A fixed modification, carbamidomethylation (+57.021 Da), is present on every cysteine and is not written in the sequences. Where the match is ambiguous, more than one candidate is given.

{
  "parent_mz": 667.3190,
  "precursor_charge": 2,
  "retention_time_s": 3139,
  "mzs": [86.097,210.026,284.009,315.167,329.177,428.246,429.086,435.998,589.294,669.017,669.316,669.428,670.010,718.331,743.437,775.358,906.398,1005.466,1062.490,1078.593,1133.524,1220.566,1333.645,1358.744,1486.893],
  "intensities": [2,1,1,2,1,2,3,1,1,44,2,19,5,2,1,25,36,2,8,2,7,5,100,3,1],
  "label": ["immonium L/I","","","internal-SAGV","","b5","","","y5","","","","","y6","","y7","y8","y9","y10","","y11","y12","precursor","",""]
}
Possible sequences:
- ISAGVMGEDEVAR: probable, 90%
Precursor mass error: -8.2 ppm
Bonds covered: 8 of 12
Precursor neutral mass: 1332.623 Da

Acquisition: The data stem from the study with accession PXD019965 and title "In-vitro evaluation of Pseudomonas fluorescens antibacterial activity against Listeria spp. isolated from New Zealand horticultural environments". Sample organism: Pseudomonas fluorescens. Sample conditions: material: cells; medium: BHI broth; time: 24 h growth; extract: whole-cell lysate, tryptic digest. The proteins were cleaved with trypsin. Data were collected on TripleTOF 6600.